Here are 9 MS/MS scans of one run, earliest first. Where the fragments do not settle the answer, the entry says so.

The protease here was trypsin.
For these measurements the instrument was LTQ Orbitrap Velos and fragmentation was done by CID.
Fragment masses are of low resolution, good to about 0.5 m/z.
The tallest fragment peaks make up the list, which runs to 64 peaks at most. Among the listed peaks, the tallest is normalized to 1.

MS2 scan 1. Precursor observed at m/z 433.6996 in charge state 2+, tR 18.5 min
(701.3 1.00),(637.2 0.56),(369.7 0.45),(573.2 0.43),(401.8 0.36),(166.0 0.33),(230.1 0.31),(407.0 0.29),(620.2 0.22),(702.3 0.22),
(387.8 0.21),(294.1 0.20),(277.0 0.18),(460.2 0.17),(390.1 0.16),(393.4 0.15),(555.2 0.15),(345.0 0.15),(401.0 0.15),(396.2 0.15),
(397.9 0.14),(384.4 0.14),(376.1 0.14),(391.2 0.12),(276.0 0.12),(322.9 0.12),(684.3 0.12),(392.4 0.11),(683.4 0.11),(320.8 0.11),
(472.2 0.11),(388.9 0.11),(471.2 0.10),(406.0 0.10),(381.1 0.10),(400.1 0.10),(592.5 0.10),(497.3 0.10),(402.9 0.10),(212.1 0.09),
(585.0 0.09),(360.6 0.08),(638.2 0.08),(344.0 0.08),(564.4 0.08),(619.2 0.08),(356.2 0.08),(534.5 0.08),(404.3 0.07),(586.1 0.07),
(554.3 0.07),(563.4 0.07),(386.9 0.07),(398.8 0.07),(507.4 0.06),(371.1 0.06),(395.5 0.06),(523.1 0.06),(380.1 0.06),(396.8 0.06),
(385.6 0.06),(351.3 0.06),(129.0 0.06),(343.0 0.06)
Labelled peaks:
294.1  y2
407.0  y3
637.2  y5
230.1  b2
345.0  b3
460.2  b4
573.2  b5
129.0  y1-H2O
390.1  y3-NH3
619.2  y5-H2O
620.2  y5-NH3
212.1  b2-H2O
555.2  b5-H2O
638.2  y5+i
Peptide: TQDDLM(ox)K [55%]
Neutral mass: 865.385 Da

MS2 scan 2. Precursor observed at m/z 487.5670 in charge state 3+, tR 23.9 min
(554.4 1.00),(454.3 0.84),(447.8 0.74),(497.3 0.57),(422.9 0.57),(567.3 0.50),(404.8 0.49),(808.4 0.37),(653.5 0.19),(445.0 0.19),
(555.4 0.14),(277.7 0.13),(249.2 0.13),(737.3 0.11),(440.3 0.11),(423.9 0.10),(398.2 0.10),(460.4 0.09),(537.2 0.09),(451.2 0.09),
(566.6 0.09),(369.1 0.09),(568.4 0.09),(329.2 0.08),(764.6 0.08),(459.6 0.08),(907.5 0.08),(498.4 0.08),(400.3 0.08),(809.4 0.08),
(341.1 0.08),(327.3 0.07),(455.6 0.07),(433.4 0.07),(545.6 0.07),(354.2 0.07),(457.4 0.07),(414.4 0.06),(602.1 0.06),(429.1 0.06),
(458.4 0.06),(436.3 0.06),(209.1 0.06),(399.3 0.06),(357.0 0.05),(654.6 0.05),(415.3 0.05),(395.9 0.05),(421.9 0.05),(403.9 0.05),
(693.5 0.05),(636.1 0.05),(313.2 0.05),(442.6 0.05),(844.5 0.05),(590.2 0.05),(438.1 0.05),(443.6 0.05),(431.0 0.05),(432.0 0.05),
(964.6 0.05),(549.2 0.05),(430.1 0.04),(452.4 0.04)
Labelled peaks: no assignments
Peptide: no peptide assigned
Neutral mass: 1459.679 Da

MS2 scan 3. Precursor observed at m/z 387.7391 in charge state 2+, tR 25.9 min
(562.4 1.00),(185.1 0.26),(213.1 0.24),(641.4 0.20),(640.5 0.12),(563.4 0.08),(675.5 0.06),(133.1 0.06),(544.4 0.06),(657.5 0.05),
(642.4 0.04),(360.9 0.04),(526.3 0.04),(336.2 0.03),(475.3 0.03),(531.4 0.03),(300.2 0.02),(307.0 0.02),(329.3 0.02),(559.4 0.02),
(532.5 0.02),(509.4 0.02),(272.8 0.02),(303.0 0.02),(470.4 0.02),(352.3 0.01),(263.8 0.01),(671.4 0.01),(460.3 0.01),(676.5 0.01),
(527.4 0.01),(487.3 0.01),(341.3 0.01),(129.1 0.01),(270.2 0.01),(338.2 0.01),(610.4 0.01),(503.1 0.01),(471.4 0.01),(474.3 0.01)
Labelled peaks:
475.3  y4
562.4  y5
675.5  y6
213.1  b2
300.2  b3
544.4  y5-H2O
657.5  y6-H2O
185.1  a2
563.4  y5+i
676.5  y6+i
Peptide: VLSTINK [60%]
Neutral mass: 773.464 Da

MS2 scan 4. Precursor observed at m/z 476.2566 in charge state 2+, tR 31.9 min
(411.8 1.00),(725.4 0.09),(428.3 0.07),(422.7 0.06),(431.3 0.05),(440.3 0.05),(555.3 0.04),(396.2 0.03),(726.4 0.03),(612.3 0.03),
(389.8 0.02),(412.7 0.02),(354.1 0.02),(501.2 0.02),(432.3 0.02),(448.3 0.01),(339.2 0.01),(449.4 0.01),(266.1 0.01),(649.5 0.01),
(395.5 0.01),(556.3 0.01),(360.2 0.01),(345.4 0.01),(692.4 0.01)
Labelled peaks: no assignments
Peptide: no confident match
Neutral mass: 950.499 Da

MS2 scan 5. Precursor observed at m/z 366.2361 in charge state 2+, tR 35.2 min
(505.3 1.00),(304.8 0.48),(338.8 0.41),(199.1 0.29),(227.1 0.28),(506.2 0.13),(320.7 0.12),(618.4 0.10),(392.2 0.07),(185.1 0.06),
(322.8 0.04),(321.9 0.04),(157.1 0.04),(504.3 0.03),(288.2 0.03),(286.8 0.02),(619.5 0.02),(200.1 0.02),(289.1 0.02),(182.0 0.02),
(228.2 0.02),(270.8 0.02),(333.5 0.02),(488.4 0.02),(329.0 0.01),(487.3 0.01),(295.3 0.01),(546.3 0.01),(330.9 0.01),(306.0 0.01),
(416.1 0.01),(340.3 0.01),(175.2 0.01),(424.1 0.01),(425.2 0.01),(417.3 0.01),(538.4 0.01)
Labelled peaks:
392.2  y4
505.3  y5
618.4  y6
227.1  b2
288.2  y3-NH3
199.1  a2
506.2  y5+i
619.5  y6+i
Peptide: LILSASK [35%]; LLLSASK [35%]
Neutral mass: 730.458 Da

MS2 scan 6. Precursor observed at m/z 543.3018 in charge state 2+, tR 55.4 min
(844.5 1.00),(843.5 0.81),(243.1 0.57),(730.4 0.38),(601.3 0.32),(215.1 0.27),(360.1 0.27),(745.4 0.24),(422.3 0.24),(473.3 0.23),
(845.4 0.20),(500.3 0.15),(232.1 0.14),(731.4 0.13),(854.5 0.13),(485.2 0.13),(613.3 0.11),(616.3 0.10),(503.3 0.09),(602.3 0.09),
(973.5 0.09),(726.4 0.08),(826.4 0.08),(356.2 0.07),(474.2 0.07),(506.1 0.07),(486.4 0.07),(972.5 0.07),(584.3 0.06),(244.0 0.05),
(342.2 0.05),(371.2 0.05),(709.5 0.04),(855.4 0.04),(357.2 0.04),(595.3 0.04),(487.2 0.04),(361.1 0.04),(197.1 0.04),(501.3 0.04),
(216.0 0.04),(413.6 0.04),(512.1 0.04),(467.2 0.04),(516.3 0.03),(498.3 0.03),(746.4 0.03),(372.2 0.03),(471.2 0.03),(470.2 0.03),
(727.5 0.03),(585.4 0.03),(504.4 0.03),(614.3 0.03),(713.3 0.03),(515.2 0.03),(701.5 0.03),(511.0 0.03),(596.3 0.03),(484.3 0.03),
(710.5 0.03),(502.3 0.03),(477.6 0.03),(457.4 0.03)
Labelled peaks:
232.1  y2
516.3  y5
730.4  y7
843.5  y8
422.3  y8^2
243.1  b2
356.2  b3
471.2  b4
854.5  b8
498.3  y5-H2O
215.1  a2 or y2-NH3
731.4  y7+i
855.4  b8+i
Peptide: ELLDVGNIGR [35%]; LELDVGNIGR [5%]
Neutral mass: 1084.589 Da

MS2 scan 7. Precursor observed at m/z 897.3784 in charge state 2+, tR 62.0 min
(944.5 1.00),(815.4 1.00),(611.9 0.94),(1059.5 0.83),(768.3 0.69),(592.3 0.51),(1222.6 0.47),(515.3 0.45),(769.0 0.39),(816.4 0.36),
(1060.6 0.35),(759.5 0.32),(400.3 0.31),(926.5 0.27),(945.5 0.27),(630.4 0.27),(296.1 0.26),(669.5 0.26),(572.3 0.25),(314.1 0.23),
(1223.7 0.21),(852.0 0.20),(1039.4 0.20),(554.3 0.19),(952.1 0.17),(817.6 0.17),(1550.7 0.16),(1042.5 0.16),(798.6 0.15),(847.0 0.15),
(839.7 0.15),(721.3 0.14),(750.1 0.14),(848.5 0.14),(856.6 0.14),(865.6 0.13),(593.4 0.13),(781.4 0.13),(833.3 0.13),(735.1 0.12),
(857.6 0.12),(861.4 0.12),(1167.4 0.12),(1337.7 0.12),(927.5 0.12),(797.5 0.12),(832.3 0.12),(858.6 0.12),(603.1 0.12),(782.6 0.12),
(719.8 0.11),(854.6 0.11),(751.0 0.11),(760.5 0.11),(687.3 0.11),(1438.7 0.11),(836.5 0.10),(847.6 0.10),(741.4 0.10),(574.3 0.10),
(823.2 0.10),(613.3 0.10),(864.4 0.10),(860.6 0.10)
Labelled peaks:
400.3  y3
515.3  y4
630.4  y5
815.4  y7
944.5  y8
1059.5  y9
1222.6  y10
611.9  y10^2
1337.7  y11
669.5  y11^2
1438.7  y12
719.8  y12^2
768.3  y13^2
572.3  b5
1550.7  b13
613.3  y5-NH3
741.4  y6-NH3
797.5  y7-H2O
1042.5  y9-NH3
759.5  y13-H2O^2
554.3  b5-H2O
832.3  b7-H2O
833.3  b7-NH3
816.4  y7+i
945.5  y8+i
1060.6  y9+i
1223.7  y10+i
Peptide: (pyro)-QFPTDYDEGQDDRPK [90%]
Modified residues: cyclisation to pyroglutamate on the N-terminus | Chemical formula: C77H108N20O30 | Neutral mass: 1792.742 Da

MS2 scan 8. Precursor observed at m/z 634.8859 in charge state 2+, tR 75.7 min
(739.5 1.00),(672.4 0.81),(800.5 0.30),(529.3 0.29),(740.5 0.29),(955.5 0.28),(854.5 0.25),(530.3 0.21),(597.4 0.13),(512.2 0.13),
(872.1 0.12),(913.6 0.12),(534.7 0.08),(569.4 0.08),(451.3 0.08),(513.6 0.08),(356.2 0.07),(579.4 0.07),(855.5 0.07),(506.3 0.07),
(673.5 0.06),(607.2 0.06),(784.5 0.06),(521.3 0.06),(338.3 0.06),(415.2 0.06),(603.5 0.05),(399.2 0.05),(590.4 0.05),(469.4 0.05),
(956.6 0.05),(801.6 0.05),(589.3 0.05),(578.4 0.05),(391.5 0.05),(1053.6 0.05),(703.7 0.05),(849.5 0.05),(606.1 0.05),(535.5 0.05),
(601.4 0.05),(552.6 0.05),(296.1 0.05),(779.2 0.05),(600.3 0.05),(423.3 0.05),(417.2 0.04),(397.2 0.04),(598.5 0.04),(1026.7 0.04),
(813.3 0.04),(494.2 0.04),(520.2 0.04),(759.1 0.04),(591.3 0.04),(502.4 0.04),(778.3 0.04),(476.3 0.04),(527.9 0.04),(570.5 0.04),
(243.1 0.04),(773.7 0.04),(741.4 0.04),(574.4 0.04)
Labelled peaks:
476.3  y4
672.4  y6
800.5  y7
913.6  y8
1026.7  y9
243.1  b2
356.2  b3
469.4  b4
597.4  b5
338.3  b3-H2O
451.3  b4-H2O
579.4  b5-H2O
569.4  a5
598.5  b5+i
673.5  y6+i
801.6  y7+i
Peptide: ELLLQPVTISR [75%]
Neutral mass: 1267.757 Da

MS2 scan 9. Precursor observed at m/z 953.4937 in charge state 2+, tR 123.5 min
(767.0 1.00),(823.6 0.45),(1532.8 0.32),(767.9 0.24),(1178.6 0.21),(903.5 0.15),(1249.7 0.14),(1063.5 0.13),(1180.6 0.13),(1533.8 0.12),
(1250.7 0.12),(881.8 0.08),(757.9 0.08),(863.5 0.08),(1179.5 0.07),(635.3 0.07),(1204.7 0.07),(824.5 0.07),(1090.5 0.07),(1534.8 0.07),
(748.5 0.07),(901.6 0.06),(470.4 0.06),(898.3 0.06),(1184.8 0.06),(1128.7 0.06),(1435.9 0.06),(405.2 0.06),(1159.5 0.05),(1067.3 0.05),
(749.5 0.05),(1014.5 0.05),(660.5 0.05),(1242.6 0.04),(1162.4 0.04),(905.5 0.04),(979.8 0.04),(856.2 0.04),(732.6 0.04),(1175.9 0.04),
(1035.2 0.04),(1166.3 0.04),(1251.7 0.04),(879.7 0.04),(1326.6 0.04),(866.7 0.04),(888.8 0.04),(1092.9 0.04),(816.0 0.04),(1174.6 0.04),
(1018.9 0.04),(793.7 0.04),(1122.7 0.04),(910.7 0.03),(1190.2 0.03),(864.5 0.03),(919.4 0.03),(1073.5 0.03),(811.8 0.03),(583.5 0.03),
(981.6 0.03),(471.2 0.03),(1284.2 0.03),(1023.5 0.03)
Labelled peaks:
405.2  y3
635.3  y5
748.5  y6
863.5  y7
1063.5  y9
1178.6  y10
1249.7  y11
1532.8  y13
767.0  y13^2
823.6  y14^2
864.5  y7+i
1179.5  y10+i
1250.7  y11+i
1533.8  y13+i
Peptide: IFLPWADLSDLMVTER [99%]
Modified residues: none | Chemical formula: C88H136N20O25S | Neutral mass: 1904.973 Da